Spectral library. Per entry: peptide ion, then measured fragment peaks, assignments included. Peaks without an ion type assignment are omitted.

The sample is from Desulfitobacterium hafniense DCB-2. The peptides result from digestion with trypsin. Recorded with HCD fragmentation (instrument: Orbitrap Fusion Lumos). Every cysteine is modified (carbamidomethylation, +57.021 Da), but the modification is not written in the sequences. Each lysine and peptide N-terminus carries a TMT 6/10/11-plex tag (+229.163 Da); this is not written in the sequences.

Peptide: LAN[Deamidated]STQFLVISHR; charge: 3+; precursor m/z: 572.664
529.322; 100 = b3 / 120.082; 96 = F immonium / 611.366; 81 = y5 / 845.462; 78 = b6 / 512.297; 77 = y4 / 724.451; 63 = y6 / 871.520; 57 = y7 / 175.120; 52 = y1 /
110.072; 52 = H immonium / 616.355; 47 = b4 / 399.213; 41 = y3 / 717.403; 40 = b5 / 992.532; 34 = b7 / 414.294; 34 = b2 / 598.344; 30 = b4-H2O / 699.393; 29 = b5-H2O /
343.257; 27 = b1 / 230.172; 19 = whole tag / 817.468; 18 = a6 / 225.100; 17 = internal-SH / 964.539; 15 = a7 / 382.186; 15 = y3-NH3 / 312.180; 13 = y2 / 101.072; 13 = Q immonium /
230.115; 11 = internal-TQ / 827.453; 11 = b6-H2O
Confidence: 99%

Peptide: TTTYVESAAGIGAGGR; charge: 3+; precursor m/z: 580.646
696.381; 100 = b4 / 587.329; 53 = y7 / 417.223; 46 = y5 / 795.450; 43 = b5 / 533.317; 41 = b3 / 658.367; 41 = y8 / 230.171; 29 = whole tag / 136.076; 23 = Y immonium /
816.437; 21 = y10 / 924.493; 17 = b6 / 993.515; 17 = b7-H2O / 668.386; 15 = a4 / 515.306; 14 = b3-H2O / 729.404; 13 = y9 / 530.308; 12 = y6 / 678.370; 11 = b4-H2O /
945.480; 11 = y11 / 360.201; 9 = y4 / 272.137; 9 = y3-NH3 / 175.120; 8 = y1 / 158.093; 8 = y1-NH3 / 400.196; 8 = y5-NH3 / 331.220; 7 = b1 / 102.056; 7 = E immonium /
289.164; 7 = y3
Confidence: 99%

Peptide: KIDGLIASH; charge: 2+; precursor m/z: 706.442
156.078; 100 = y1 / 110.072; 40 = H immonium / 493.331; 37 = b5^2 / 985.654; 36 = b5 / 243.111; 32 = y2 / 957.658; 31 = a5 / 815.546; 31 = b3 / 549.873; 27 = b6^2 /
1098.739; 24 = b6 / 872.569; 20 = b4 / 230.172; 20 = whole tag / 225.100; 18 = y2-H2O / 1169.776; 18 = b7 / 585.391; 17 = b7^2 / 436.788; 17 = b4^2 / 587.433; 15 = b1 /
314.148; 13 = y3 / 628.909; 9 = b8^2 / 1070.743; 8 = a6 / 619.903; 7 = b8-H2O^2 / 1228.814; 7 = a8 / 1238.796; 5 = b8-H2O / 1256.806; 5 = b8 / 427.233; 4 = y4 /
700.519; 4 = b2 / 559.436; 4 = a1
Confidence: 99%

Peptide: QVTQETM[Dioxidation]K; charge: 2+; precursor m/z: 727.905
230.171; 100 = whole tag / 358.231; 58 = b1 / 376.278; 32 = y1 / 457.300; 27 = b2 / 330.236; 22 = a1 / 429.305; 13 = a2 / 558.348; 12 = b3 / 916.498; 11 = b6 /
815.452; 10 = b5
Confidence: 90%